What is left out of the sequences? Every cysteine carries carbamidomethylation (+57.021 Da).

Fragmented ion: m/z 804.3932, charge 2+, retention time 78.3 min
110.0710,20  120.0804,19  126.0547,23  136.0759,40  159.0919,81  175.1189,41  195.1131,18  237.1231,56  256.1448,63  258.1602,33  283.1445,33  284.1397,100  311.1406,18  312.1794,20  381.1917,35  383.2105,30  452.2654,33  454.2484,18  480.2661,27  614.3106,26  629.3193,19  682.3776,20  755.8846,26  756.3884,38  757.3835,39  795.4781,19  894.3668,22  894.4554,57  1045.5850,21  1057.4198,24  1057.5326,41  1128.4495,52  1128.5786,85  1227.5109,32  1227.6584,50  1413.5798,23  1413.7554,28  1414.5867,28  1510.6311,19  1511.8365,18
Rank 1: PPWVAYHQYYQR [high]
Modifications: none
Elemental formula: C78H102N20O18
Monoisotopic mass: 1606.7681 Da
Precursor error: +2.3 ppm
Share of listed intensity explained: 25%
Bonds covered: 4 of 11
Protein: Cholesterol side-chain cleavage enzyme, mitochondrial (CYP11A1, P05108)
Position in protein: 124-135
Taxon: Homo sapiens
Labelled peaks:
110.0710,20 [imm H]  120.0804,19 [?]  126.0547,23 [?]  136.0759,40 [imm Y]  159.0919,81 [imm W]  175.1189,41 [y1]  195.1131,18 [b2]  237.1231,56 [?]  256.1448,63 [?]  258.1602,33 [?]  283.1445,33 [?]  284.1397,100 [?]  311.1406,18 [?]  312.1794,20 [?]  381.1917,35 [b3]  383.2105,30 [PWV internal]  452.2654,33 [a4]  454.2484,18 [PWVA internal]  480.2661,27 [b4]  614.3106,26 [?]  629.3193,19 [?]  682.3776,20 [?]  755.8846,26 [?]  756.3884,38 [?]  757.3835,39 [?]  795.4781,19 [?]  894.3668,22 [?]  894.4554,57 [?]  1045.5850,21 [?]  1057.4198,24 [?]  1057.5326,41 [?]  1128.4495,52 [?]  1128.5786,85 [?]  1227.5109,32 [?]  1227.6584,50 [?]  1413.5798,23 [?]  1413.7554,28 [?]  1414.5867,28 [?]  1510.6311,19 [?]  1511.8365,18 [?]

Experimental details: The biological material was derived from Homo sapiens. The sample: clinical group: histologically normal; time: adult; material: adrenal gland; extract: SDS-PAGE gel protein fractionation; method: gel fractionation, LTQ Orbitrap Elite; fraction: 14. The method of fragmentation was HCD.